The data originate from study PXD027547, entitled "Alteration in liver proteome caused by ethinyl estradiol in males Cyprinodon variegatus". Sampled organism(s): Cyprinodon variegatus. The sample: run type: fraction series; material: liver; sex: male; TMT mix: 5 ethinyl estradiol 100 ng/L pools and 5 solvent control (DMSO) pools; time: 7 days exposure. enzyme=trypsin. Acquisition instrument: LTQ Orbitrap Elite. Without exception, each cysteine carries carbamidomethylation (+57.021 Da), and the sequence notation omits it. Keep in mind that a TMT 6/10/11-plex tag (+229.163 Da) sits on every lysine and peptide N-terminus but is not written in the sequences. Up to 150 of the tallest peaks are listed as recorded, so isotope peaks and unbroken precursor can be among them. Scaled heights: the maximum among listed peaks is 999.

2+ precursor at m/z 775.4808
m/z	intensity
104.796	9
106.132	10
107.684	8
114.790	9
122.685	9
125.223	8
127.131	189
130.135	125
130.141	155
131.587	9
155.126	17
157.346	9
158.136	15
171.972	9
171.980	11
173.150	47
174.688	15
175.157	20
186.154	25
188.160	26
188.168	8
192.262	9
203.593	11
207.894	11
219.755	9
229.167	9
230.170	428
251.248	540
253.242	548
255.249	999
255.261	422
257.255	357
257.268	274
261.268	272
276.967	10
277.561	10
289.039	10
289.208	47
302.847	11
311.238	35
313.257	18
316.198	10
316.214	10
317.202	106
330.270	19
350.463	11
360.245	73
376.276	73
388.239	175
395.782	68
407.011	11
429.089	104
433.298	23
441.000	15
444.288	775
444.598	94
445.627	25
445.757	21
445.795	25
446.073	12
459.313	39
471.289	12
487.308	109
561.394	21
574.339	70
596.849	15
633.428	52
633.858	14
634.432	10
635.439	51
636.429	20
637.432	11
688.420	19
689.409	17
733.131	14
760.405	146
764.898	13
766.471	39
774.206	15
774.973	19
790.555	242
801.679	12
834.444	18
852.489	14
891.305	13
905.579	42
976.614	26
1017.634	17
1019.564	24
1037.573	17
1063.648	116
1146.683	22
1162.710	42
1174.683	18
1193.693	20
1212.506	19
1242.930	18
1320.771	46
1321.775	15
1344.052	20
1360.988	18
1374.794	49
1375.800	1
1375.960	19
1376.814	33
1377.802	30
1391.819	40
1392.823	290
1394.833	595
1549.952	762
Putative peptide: SAVSADGKK
Estimated confidence: 0.99
Also possible: none
Mods: only the fixed ones | Calculated mass: 1548.9444 Da | Explained intensity: 39% | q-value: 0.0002 | Order not shown by the fragments: G7-K8
Assignments:
y1 376.276
y3 790.555
y4 905.579
y5 976.614
y6 1063.648
y7 1162.710
b1 317.202
b2 388.239
b3 487.308
b4 574.339
b6 760.405
b8 1174.683
y4-H2O^2 444.288
a1 289.208
a2 360.245
a3 459.313
a8 1146.683
precursor-H2O^2 766.471
precursor 1549.952
cleaved tag 230.170
tag reporter 127.131
tag reporter 130.135
tag reporter 130.141